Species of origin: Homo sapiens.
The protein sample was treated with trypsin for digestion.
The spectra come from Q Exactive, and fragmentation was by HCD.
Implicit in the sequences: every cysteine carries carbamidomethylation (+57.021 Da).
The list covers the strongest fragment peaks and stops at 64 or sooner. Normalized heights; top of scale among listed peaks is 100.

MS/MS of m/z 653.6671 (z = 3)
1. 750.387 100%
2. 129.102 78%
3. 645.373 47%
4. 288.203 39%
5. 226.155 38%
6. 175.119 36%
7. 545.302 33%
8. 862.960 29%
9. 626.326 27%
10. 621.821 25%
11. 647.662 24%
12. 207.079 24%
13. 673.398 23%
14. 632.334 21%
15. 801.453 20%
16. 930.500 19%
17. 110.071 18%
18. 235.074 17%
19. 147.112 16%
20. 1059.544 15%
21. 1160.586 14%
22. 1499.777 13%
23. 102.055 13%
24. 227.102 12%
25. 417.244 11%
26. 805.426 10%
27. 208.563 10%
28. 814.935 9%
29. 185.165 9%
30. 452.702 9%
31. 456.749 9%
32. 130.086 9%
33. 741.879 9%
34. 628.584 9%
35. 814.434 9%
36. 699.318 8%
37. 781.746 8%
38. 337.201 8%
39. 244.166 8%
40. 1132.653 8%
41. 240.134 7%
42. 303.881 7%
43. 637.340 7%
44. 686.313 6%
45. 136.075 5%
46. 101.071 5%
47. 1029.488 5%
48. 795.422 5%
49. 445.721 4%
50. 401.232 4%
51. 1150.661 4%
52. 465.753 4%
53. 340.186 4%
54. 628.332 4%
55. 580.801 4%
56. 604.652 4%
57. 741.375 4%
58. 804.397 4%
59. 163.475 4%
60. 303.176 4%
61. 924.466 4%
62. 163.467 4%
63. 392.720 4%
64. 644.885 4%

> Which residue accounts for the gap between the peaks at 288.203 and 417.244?
Between the peaks lies a gap of 129.041, matching glutamate (E), for which the residue mass is 129.043.

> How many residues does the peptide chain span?
Residue count: 16.

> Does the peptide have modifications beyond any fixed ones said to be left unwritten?
Yes, report oxidation on M1.

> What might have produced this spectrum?
M[+15.9949]SPKPELTEEQKQEIR (99%)

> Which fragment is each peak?
y12 2+ 750.39 | y2 288.20 | PK internal 226.16 | y1 175.12 | y4 545.30 | y14 2+ 862.96 | p-H2O 3+ 647.66 | a2 207.08 | y5 673.40 | p-CH4SO 3+ 632.33 | y6 801.45 | y7 930.50 | b2 235.07 | y8 1059.54 | y9 1160.59 | y12 1499.78 | imm. E 102.06 | PE internal 227.10 | y3 417.24 | y13-H2O 2+ 805.43 | y13 2+ iso1 814.94 | y7-H2O 2+ 456.75 | y12-NH3 2+ 741.88 | y13 2+ 814.43 | PELTEE internal 699.32 | y5 2+ 337.20 | y10 2+ 637.34 | b6 686.31 | imm. Q 101.07 | b9 1029.49 | y6 2+ 401.23 | y7 2+ 465.75 | PEL internal 340.19 | y10-H2O 2+ 628.33 | y9 2+ 580.80 | y15 3+ 604.65 | y12-H2O 2+ 741.38 | y6-NH3 2+ 392.72